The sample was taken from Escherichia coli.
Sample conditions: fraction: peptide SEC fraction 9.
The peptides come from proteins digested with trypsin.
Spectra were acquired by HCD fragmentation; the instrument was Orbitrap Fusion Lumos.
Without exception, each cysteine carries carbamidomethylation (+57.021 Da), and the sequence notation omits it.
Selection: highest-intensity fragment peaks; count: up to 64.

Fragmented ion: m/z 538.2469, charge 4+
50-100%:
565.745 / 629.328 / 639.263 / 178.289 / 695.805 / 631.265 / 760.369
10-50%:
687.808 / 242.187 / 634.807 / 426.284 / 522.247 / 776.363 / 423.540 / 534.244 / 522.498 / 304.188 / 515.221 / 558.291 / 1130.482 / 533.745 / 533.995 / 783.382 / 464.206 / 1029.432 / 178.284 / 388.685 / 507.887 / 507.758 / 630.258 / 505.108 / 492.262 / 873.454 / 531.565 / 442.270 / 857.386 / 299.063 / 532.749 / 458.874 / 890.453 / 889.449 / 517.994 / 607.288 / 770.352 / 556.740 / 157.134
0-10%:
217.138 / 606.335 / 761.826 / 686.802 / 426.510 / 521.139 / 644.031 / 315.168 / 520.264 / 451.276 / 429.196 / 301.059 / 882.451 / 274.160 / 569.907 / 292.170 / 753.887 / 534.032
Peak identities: b6++ = 315.168, b7++ = 388.685, y7++ = 429.196, y12+++ = 458.874, y4+ = 492.262, y13+++ = 507.887, y9++ = 515.221, p-CH4SO++++ = 522.247, p-CH4SO++++ iso1 = 522.498, y14+++ = 531.565, p-H2O++++ = 533.745, p-NH3++++ = 533.995, p-NH3++++ iso1 = 534.244, y10-H2O++ = 556.740, b5+ = 558.291, y10++ = 565.745, y15+++ = 569.907, y5+ = 607.288, b6+ = 629.328, y11++ = 631.265, y12++ = 687.808, y6+ = 770.352, b7+ = 776.363, y7+ = 857.386, b8+ = 889.449, b8+ iso1 = 890.453, y9+ = 1029.432, y10+ = 1130.482
Interpretation: KQSVDAM[+15.9949]LMTGDSYDCGKK
Confidence: more likely than not
Lower-ranked matches: KQSVDAMLM[+15.9949]TGDSYDCGKK (less likely)
These differ only in where the modification sits.
Measured neutral mass: 2148.958 Da